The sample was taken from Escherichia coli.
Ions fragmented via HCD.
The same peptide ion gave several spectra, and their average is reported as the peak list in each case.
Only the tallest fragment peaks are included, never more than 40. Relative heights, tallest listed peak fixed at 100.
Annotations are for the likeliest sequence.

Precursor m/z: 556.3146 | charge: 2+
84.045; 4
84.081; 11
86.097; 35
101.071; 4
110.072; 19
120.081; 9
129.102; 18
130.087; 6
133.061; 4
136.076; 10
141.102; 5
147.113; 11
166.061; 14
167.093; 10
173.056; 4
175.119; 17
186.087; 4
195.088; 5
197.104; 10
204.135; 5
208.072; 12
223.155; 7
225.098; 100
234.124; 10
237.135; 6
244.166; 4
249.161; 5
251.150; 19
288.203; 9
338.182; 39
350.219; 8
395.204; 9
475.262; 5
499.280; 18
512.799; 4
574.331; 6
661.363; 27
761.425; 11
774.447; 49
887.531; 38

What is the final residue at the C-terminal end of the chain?
Arginine, symbol R.

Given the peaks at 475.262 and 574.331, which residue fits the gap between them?
The gap equals 99.069 and corresponds to valine (V), which has a residue mass of 99.068.

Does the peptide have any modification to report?
No, nothing to report.

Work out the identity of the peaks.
[(175.119, "y(1)"), (475.262, "y(4)"), (574.331, "y(5)"), (661.363, "y(6)"), (774.447, "y(7)"), (887.531, "y(8)"), (512.799, "y(9)^2+"), (225.098, "b(2)"), (338.182, "b(3)"), (197.104, "a(2)"), (223.155, "internal HI-CO"), (251.150, "internal HI"), (84.045, "Q-NH3 immonium"), (86.097, "L/I immonium"), (101.071, "Q immonium"), (110.072, "H immonium")]

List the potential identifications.
1) SHILSVTAQR - 99%

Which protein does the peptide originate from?
Sensory histidine kinase/phosphatase NtrB (glnL, P0AFB5), residues 89 to 98.

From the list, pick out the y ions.
y1, y4, y5, y6, y7, y8 and y9.